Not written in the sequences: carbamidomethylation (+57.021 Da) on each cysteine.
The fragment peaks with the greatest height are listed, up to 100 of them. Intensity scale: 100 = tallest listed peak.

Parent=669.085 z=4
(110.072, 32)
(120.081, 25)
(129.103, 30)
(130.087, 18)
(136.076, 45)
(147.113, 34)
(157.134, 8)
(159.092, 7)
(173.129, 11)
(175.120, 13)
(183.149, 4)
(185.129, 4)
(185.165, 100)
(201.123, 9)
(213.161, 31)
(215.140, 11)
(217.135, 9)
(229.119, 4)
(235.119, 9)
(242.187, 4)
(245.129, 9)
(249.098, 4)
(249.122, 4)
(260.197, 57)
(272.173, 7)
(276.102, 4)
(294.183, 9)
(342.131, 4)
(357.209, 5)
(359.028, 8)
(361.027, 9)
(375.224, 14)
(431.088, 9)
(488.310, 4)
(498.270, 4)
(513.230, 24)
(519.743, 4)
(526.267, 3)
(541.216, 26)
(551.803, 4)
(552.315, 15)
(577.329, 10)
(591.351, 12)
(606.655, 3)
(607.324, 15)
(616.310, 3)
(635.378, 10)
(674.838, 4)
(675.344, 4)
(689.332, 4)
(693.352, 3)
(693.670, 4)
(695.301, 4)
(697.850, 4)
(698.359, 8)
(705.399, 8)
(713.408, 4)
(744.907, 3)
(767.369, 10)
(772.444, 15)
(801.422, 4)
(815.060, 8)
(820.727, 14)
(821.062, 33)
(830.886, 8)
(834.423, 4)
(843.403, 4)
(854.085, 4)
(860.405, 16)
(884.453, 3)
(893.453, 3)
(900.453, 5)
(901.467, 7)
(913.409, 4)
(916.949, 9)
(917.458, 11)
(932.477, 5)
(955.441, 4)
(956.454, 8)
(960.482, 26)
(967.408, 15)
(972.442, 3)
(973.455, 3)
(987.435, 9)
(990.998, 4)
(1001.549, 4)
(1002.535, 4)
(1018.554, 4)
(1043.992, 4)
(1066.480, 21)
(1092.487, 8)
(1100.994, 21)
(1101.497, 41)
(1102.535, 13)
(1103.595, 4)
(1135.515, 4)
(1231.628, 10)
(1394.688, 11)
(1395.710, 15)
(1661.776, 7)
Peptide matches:
- LVSGMQHPGSAGGVYETTQHFIDIK with an M+1 precursor, probability 90%
Elemental formula: C118H182N32O37S
Calculated mass: 2671.3064 Da
Bond coverage: 14 of 24
Species: Homo sapiens
Neutral mass: 2672.311 Da (M+1 peak)
Residues whose order the peaks leave open: L1-V2, S3-G4, M5-Q6, P8-V14, T18-Q19
Marked peaks:
185.165 → a2
260.197 → y2
136.076 → immonium Y
147.113 → y1
821.062 → y23^3 13C
110.072 → immonium H
213.161 → b2
129.103 → y1-18
960.482 → y18^2
120.081 → immonium F
130.087 → y1-17
607.324 → y10-18^2
772.444 → y6
375.224 → y3
820.727 → y23^3
1394.688 → y11
1231.628 → y10
635.378 → y5
235.119 → int HP
201.123 → int ID-28
357.209 → b4
488.310 → y4
242.187 → y2-18
551.803 → y9^2
276.102 → int SGM
689.332 → y11-17^2
1001.549 → y8
229.119 → int ID
697.850 → y11^2
616.310 → b6

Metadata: Derived from Homo sapiens. enzyme=trypsin. MS/MS fragmentation: HCD.